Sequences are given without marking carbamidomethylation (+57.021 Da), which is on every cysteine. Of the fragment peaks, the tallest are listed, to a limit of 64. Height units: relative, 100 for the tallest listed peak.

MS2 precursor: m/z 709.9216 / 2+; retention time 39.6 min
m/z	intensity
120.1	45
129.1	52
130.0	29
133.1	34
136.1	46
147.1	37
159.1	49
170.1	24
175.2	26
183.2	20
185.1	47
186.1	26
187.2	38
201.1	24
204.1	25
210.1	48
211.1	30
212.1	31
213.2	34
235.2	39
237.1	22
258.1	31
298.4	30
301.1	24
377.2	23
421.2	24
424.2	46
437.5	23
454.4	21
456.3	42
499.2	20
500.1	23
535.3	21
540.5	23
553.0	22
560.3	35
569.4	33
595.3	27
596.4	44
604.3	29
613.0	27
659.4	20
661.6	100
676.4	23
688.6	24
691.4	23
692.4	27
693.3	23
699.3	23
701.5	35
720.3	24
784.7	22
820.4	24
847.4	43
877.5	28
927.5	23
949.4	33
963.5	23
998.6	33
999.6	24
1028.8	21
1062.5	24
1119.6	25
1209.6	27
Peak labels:
y1 175.2
y4 456.3
y6 699.3
y8 927.5
y9 998.6
y9(2+) 500.1
y11(2+) 613.0
y12(2+) 661.6
b4 421.2
b7 720.3
b9 963.5
y9 isotope 999.6
Matches:
1. PPLIALDKDAPLR: 0.99
Modifications: none | Calculated mass: 1417.8293 Da | Precursor mass error: -0.5 ppm | Share of listed intensity explained: 20% | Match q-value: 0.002 | Precursor neutral mass: 1417.829 Da | Order taken from the database: L6-D7, K8-D9, A10-L12

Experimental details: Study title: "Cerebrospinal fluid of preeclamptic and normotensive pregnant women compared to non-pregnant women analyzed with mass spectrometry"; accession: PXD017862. Source organism: Homo sapiens. Conditions of this sample: material: cerebrospinal fluid; clinical group: non-pregnant. The proteins underwent trypsin digestion. Mass spectrometer: Orbitrap Fusion Lumos. Fragmentation method: HCD. Fragment tolerance: 0.5 m/z.